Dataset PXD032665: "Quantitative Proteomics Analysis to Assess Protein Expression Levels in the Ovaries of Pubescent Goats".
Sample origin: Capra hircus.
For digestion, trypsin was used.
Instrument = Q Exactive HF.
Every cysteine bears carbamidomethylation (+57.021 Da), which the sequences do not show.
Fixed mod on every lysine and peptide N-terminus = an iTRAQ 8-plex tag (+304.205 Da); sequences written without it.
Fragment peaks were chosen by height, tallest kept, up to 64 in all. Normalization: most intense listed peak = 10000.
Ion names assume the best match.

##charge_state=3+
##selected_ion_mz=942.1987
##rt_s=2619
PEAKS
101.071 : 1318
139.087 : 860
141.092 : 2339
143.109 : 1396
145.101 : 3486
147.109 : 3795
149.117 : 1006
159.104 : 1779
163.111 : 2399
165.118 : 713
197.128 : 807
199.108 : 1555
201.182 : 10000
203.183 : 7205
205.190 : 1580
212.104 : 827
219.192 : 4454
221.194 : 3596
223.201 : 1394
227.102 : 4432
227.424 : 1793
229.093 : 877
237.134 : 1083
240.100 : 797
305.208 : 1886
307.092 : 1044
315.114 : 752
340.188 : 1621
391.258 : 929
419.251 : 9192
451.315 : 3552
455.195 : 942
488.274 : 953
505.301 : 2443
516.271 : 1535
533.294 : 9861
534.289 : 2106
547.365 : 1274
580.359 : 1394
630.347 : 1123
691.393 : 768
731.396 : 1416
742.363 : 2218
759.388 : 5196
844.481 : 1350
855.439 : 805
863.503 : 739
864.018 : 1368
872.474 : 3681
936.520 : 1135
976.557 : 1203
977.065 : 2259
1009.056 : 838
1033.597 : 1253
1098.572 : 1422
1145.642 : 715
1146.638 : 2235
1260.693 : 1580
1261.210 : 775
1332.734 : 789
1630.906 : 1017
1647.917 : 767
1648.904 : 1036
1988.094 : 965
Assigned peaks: y1 +K (451.315), y2 +E (580.359), y12++ (863.503), y14++ +PE (976.557), b1 +N (419.251), b2 +N (533.294), b3 +P (630.347), b4 +E (759.388), b5 +I (872.474), b7 +PE (1098.572), b15++ (1009.056), y3-NH3 (691.393), y7-H2O (1145.642), y7-NH3 (1146.638), b2-NH3 (516.271), b4-NH3 (742.363), b5-NH3 (855.439), b14-NH3++ (936.520), a1 (391.258), a2 (505.301), a4 (731.396), a5 (844.481), internal-PEI (340.188), imm(Q) (101.071), y14++ isotope (977.065)
Putative peptide: NNPEIPELPRPVVEQVQEK at M+1 [90%]
Calculated mass: 2822.5752 Da | Intensity explained: 43% | Bond coverage: 9 of 18 | Observed mass: 2823.574 Da (M+1 peak) | Stretches of unproven order: P6-E7, L8-Q15, V16-Q17